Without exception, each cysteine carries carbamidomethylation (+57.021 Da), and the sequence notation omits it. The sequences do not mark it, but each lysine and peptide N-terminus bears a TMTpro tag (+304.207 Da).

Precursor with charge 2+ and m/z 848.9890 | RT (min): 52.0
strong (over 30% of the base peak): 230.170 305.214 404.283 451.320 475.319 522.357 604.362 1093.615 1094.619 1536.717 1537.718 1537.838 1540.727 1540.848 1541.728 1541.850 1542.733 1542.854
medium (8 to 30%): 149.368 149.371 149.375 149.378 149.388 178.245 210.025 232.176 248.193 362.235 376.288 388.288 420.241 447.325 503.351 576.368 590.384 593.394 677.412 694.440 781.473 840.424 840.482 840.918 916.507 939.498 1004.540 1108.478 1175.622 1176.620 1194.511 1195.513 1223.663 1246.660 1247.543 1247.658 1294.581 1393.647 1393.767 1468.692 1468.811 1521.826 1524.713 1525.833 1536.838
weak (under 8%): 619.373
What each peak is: cleaved tag at 305.214, b1 at 362.235, a2 at 447.325, y1 at 451.320, b2 at 475.319, y2 at 522.357, a3 at 576.368, y3 at 593.394, b3 at 604.362, y4-NH3 at 677.412, y4 at 694.440, y5 at 781.473, parent-NH3^2 at 840.482, b6 at 916.507, y8 at 1093.615, b9 at 1175.622, b10 at 1246.660
Shortlist: {"GLEPSQSTAAK": 0.99}
Modified residues: only the fixed ones | Monoisotopic mass: 1695.9652 Da | Precursor mass error: -1.1 ppm | Share of listed intensity explained: 31% | Source protein: ATP-dependent RNA helicase DDX24 (DDX24, Q9GZR7) | Protein positions: 162-172 | Organism: Homo sapiens | Precursor neutral mass: 1695.963 Da | Residues whose order the peaks leave open: P4-Q6

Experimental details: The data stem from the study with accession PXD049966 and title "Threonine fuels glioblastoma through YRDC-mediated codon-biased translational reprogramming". The sample is from Homo sapiens. Cell pellets lysed in NP-40 buffer with protease and phosphatase inhibitors; 50 µg protein trypsin-digested, TMTpro labelled, fractionated, and analysed on an Orbitrap Fusion Lumos with MS2 acquisition. Sample conditions: strain: GSC456; material: glioblastoma stem cells; health: glioblastoma; fraction: 04. Proteolysis was carried out with trypsin. Peptides were fragmented with HCD and the spectra were recorded on Orbitrap Fusion Lumos.